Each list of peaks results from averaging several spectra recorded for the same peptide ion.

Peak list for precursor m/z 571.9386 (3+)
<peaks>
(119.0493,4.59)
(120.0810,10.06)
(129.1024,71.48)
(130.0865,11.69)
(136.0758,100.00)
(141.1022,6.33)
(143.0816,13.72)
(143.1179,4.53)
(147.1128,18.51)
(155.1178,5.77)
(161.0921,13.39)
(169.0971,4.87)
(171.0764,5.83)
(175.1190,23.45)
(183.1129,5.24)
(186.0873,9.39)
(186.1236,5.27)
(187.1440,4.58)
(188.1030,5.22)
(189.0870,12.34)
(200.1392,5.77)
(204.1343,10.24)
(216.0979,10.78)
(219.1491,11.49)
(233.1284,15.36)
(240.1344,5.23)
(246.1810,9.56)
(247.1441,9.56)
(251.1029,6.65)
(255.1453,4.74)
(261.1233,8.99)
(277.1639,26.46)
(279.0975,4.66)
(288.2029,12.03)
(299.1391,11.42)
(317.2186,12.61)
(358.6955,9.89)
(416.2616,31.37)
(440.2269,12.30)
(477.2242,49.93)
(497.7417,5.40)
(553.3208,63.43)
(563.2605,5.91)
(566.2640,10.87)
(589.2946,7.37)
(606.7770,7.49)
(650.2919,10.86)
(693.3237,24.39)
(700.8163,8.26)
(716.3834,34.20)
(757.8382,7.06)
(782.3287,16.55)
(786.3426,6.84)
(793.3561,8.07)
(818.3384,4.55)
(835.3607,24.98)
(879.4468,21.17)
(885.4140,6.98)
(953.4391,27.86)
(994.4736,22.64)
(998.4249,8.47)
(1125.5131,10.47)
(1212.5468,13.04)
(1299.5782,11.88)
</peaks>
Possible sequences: {"KANTSSMDYYHQLR": 0.99}
Formula: C73H112N22O24S
Monoisotopic mass: 1712.7941 Da
Protein's organism: Escherichia coli
Stretches of unproven order: none
Labelled peaks: Imm-Y = 136.0758, y4 = 553.3208, y5 = 716.3834, y3 = 416.2616, y4 2+ = 277.1639, b8 = 835.3607, y1 = 175.1190, y7 = 994.4736, y6 = 879.4468, internal TS-CO = 161.0921, y9 = 1212.5468, internal TS = 189.0870, y6 2+ = 440.2269, y2 = 288.2029, y10 = 1299.5782, prec-NH3 3+ = 566.2640, y10 2+ = 650.2919, internal NT = 216.0979, y8 = 1125.5131, y5 2+ = 358.6955, internal AN = 186.0873, b9 = 998.4249, y11 2+ = 700.8163, y13 2+ = 793.3561, y9 2+ = 606.7770, b6 = 589.2946, y12 2+ = 757.8382, internal DY-CO = 251.1029, y8 2+ = 563.2605, internal TS-H2O = 171.0764, b2 = 200.1392, y7 2+ = 497.7417, b2-NH3 = 183.1129, internal NT-CO = 188.1030, internal DY = 279.0975, b8-NH3 = 818.3384

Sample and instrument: Organism of origin: Escherichia coli. The method of fragmentation was HCD.